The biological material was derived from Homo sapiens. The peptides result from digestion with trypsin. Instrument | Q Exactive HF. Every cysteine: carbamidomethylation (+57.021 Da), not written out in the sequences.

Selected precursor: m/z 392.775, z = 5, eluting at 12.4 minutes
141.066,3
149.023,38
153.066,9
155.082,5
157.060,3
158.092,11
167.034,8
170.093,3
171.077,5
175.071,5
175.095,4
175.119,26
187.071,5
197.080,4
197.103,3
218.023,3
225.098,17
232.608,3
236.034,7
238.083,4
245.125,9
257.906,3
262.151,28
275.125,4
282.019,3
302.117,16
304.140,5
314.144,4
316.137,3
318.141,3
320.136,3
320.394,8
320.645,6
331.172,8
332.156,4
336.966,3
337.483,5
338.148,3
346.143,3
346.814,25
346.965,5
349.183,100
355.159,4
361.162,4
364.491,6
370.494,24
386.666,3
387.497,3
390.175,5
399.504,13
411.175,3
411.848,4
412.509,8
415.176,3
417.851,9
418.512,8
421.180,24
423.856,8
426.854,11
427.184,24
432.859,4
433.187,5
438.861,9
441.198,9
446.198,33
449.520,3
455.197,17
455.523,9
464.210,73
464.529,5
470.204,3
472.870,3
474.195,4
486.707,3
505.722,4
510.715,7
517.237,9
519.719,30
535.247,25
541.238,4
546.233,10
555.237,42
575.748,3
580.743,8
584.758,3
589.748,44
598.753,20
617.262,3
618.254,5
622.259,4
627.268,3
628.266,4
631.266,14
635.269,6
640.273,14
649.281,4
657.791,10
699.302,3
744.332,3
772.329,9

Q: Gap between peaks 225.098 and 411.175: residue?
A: That is a gap of 186.077, so it matches tryptophan (W) (residue mass 186.079).

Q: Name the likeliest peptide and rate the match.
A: HSWSHHHEASTQADSSR
Assignment confidence: high, 99%
Next best: none in contention

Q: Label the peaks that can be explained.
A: y3 at 349.18, y4 at 464.21, b10-H2O++ at 589.75, b9++ at 555.24, y4-H2O at 446.20, b8++ at 519.72, y2 at 262.15, y1 at 175.12, b8+++ at 346.81, y5 at 535.25, b9+++ at 370.49, b10++ at 598.75, b2 at 225.10, b7++ at 455.20, b11-H2O++ at 640.27, b10+++ at 399.50, y1-NH3 at 158.09, b9-H2O++ at 546.23, y2-NH3 at 245.13, b6 at 772.33, y3-H2O at 331.17, b8-H2O++ at 510.72, b5 at 635.27, b11+++ at 433.19, internal AD at 187.07, internal SS at 175.07, b11++ at 649.28, internal HH at 275.13, y6++ at 332.16, y3++ at 175.10, y4++ at 232.61, b3 at 411.18, internal HEA at 338.15, internal HEA-H2O at 320.14, a6 at 744.33, b6++ at 386.67, a2 at 197.10, internal SS-H2O at 157.06, b5++ at 318.14, b5-H2O at 617.26

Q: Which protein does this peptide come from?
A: Filaggrin (FLG, P20930), residues 3501 to 3517.

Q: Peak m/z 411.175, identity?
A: Ion b3 is the peak at m/z 411.175: the first 3 residues (HSW), charge 1+.

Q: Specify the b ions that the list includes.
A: b2, b3, b5, b6, b7, b8, b9, b10 and b11.